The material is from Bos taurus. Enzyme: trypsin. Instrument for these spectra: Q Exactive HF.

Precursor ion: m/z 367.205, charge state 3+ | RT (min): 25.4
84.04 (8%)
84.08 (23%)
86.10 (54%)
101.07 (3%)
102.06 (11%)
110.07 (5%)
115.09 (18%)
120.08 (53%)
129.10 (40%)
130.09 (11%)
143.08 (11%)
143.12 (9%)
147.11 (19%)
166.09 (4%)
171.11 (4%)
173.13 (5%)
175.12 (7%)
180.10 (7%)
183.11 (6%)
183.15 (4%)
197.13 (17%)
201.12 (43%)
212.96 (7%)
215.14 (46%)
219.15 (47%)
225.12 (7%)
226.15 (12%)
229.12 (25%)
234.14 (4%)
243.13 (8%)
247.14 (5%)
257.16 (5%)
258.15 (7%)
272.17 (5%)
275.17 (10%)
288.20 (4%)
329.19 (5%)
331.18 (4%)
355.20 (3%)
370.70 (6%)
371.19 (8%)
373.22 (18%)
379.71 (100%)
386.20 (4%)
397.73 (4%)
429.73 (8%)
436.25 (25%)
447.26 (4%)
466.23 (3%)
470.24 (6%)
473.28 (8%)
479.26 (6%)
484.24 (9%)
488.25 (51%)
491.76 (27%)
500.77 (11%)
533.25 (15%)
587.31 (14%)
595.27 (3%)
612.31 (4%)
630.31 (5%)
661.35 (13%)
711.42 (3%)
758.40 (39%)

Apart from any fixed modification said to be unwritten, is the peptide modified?
No modification to report.

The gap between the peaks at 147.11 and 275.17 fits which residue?
Peak-to-peak difference 128.06; matches glutamine (Q), residue mass 128.06.

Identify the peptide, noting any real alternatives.
* VELPKEEQK	near certain, 99%

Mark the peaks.
m/z 84.04: immonium E-H2O
m/z 84.08: immonium K-NH3
m/z 86.10: immonium L/I
m/z 101.07: immonium Q
m/z 102.06: immonium E
m/z 129.10: y1-H2O
m/z 130.09: y1-NH3
m/z 147.11: y1
m/z 201.12: a2
m/z 215.14: internal EL-CO
m/z 225.12: internal EL-H2O
m/z 226.15: internal PK
m/z 229.12: b2
m/z 243.13: internal EL
m/z 257.16: y2-H2O
m/z 258.15: y2-NH3
m/z 275.17: y2
m/z 331.18: y5^2+
m/z 355.20: internal PKE
m/z 370.70: y6-H2O^2+
m/z 371.19: y6-NH3^2+
m/z 379.71: y6^2+
m/z 386.20: y3-H2O
m/z 436.25: y7^2+
m/z 484.24: internal PKEE
m/z 491.76: y8-H2O^2+
m/z 500.77: y8^2+
m/z 533.25: y4
m/z 661.35: y5
m/z 758.40: y6

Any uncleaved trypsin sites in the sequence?
1, after K5.

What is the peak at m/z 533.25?
At m/z 533.25 the ion is y4, which denotes the last 4 residues (EEQK), charge 1+.